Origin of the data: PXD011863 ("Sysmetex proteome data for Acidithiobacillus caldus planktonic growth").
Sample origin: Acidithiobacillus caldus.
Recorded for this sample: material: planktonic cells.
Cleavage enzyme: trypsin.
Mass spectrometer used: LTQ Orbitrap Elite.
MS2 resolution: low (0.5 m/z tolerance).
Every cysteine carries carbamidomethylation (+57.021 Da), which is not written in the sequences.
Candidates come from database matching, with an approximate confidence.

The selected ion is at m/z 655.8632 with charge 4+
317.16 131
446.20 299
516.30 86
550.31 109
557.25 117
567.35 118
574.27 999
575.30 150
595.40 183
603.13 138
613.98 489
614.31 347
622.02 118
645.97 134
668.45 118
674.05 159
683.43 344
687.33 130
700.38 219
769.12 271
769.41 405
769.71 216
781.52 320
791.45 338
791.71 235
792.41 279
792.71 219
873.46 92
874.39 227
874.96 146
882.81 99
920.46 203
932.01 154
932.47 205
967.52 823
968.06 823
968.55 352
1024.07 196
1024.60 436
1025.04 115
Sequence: VKIEVVLPDDLAERAVDAIQEAAR
Match probability: 0.90
PTMs: none
Chemical formula: C114H194N32O38
Theoretical neutral mass: 2619.4232 Da
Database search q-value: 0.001
Source protein: Transcriptional regulator (BAE27_13960, A0A1E7YT49)
Organism: Acidithiobacillus caldus
Observed mass: 2619.424 Da
Residues the ladder does not order: V1-V6, P8-L11, A12-V16, A22-R24
Annotation: 317.16 = y3 | 446.20 = y4 | 557.25 = y5-NH3 | 574.27 = y5 | 575.30 = y5 13C | 613.98 = y17^3 | 668.45 = b6 | 683.43 = b19^3 | 687.33 = y6 | 700.38 = y13^2 | 781.52 = b7 | 873.46 = y8 | 874.39 = b16^2 | 920.46 = y17^2 | 932.47 = b17^2 | 967.52 = b18^2 | 1024.07 = b19^2